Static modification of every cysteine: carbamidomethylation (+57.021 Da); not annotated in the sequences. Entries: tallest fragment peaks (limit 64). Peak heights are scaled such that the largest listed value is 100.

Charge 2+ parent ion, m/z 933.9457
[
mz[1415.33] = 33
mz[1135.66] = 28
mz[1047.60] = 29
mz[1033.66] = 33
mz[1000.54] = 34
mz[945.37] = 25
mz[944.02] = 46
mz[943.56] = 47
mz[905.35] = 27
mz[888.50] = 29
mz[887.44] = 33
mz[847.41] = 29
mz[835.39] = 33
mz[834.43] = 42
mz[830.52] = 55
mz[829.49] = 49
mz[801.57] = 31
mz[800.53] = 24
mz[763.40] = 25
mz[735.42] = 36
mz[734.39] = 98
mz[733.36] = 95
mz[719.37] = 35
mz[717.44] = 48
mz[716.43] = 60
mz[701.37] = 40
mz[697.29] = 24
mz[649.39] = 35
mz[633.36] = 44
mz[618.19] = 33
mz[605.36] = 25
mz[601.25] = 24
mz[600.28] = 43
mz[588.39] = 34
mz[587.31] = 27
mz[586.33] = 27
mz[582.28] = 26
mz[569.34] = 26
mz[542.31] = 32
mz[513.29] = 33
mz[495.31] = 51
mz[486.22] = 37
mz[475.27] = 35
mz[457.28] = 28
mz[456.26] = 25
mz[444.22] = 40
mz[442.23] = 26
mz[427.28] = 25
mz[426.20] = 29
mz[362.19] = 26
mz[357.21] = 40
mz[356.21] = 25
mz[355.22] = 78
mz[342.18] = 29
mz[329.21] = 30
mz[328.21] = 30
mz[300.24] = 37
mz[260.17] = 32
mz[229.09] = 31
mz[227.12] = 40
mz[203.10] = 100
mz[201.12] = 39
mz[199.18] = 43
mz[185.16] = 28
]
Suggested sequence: LLQMFTLGETPSDGSSSP
Posterior probability: 0.99
PTMs: none | Calculated monoisotopic mass: 1865.8717 Da | Intensity explained: 38% | Cleavages seen: 9 of 17 | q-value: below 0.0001 | Protein's organism: Nitrosopumilus maritimus | Observed mass: 1865.877 Da
Fragment annotation:
- 185.16: y2-H2O
- 199.18: a2
- 203.10: y2
- 227.12: b2
- 355.22: b3
- 356.21: b3 M+1
- 486.22: b4
- 605.36: a5
- 633.36: b5
- 716.43: b6-H2O
- 733.36: y8
- 734.39: b6
- 735.42: b6 M+1
- 829.49: b7-H2O
- 834.43: y9
- 847.41: b7
- 887.44: b8-NH3
- 945.37: y10-H2O
- 1033.66: b9

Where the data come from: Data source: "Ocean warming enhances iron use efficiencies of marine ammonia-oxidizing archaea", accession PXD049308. Derived from Nitrosopumilus maritimus SCM1. Sample details: strain: SCM1; material: whole cells; medium: trace metal clean medium with 1 mM ammonia. Protease used: trypsin. The measurements were made on Orbitrap Fusion. Fragment masses are of low resolution, good to about 0.5 m/z.